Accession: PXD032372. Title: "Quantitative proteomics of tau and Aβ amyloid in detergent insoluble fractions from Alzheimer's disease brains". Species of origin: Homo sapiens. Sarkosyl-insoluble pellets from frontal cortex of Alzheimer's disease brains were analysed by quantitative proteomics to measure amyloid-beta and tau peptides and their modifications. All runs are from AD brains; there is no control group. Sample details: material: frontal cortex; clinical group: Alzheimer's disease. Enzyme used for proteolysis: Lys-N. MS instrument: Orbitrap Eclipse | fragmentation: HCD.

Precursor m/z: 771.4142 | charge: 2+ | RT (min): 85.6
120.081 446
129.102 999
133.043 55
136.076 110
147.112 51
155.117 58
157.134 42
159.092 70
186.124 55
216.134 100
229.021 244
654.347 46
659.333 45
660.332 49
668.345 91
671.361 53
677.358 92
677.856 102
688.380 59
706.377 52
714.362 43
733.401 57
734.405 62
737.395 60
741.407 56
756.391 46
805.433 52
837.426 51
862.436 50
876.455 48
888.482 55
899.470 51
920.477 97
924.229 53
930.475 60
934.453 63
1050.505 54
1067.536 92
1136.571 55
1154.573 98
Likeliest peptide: KTFESLVDFSKALG
How sure: probable, 90%
Runners-up: none found
Elemental formula: C71H112N16O22
Calculated monoisotopic mass: 1540.8137 Da
Explained intensity: 34%
Taxon: Homo sapiens
Measured neutral mass: 1540.814 Da
Marked peaks:
120.081 446 imm. F
129.102 999 ?
133.043 55 ?
136.076 110 ?
147.112 51 ?
155.117 58 ?
157.134 42 ?
159.092 70 ?
186.124 55 ?
216.134 100 ?
229.021 244 ?
654.347 46 ?
659.333 45 ?
660.332 49 ?
668.345 91 b12-H2O++
671.361 53 ?
677.358 92 b12++
677.856 102 b12++ isotope
688.380 59 b6-H2O
706.377 52 b6
714.362 43 ?
733.401 57 ?
734.405 62 ?
737.395 60 y7
741.407 56 ?
756.391 46 ?
805.433 52 b7
837.426 51 ?
862.436 50 ?
876.455 48 ?
888.482 55 ?
899.470 51 ?
920.477 97 b8
924.229 53 ?
930.475 60 ?
934.453 63 ?
1050.505 54 b9-NH3
1067.536 92 b9
1136.571 55 b10-H2O
1154.573 98 b10